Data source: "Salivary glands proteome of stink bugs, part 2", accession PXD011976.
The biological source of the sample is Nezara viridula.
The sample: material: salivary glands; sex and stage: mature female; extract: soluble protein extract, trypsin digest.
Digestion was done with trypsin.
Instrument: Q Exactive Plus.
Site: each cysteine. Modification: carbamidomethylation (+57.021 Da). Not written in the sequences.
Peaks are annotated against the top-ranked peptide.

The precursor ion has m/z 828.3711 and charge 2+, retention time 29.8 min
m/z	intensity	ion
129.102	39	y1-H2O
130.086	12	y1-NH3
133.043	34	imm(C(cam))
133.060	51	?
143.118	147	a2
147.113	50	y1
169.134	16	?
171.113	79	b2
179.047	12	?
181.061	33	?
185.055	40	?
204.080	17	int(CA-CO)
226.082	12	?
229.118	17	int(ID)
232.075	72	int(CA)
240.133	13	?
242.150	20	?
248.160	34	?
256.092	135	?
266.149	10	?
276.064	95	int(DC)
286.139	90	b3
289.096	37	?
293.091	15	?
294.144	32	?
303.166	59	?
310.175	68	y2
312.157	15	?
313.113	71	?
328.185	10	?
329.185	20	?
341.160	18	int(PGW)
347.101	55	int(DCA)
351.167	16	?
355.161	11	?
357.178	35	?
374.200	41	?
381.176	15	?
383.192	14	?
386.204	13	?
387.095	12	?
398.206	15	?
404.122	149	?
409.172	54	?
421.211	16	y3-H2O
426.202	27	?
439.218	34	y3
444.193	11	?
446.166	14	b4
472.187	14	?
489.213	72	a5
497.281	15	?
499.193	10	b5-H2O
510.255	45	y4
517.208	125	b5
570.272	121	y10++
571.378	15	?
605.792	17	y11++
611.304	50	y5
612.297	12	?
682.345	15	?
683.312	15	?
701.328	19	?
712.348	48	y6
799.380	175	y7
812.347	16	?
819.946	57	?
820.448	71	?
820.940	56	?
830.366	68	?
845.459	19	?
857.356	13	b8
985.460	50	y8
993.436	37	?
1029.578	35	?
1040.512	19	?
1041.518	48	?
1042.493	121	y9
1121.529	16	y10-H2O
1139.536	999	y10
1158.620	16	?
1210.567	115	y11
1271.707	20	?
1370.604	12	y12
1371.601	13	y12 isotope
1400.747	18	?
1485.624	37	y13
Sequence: GIDCAPGWSTTAEYK
Conf.: high
Calculated mass: 1654.7297 Da
Bonds covered: 13 of 14
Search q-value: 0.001
Measured neutral mass: 1654.728 Da
Residues the ladder does not order: G1-I2